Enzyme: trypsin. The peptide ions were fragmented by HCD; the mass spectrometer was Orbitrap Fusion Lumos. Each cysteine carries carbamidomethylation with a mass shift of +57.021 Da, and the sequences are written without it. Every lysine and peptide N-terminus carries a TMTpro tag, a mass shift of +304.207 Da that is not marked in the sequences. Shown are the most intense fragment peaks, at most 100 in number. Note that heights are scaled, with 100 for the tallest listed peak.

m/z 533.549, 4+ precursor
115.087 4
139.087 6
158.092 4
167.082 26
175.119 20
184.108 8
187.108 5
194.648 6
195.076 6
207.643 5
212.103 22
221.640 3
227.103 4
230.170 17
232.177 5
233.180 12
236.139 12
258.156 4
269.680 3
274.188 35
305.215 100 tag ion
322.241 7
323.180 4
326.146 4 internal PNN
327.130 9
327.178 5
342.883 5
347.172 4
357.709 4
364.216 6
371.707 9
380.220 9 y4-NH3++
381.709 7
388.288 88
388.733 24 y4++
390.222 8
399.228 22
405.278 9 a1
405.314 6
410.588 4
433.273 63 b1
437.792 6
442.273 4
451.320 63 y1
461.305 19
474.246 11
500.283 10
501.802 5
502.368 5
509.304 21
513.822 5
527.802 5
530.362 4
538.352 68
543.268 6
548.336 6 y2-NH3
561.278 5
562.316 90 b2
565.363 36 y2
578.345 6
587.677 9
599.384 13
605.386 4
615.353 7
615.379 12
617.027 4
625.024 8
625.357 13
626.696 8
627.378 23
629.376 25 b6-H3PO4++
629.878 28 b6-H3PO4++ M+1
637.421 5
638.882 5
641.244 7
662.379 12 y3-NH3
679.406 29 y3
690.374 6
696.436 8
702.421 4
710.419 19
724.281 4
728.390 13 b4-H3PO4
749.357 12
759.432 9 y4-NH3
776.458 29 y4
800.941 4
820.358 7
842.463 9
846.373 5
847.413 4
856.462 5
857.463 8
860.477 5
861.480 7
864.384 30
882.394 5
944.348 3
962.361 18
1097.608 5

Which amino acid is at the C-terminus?
K = lysine.

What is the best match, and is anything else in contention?
QEPS[+79.9663]PKPNNK
ID confidence: very high

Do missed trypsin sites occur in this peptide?
There are none.

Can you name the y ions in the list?
y1, y2, y3 and y4.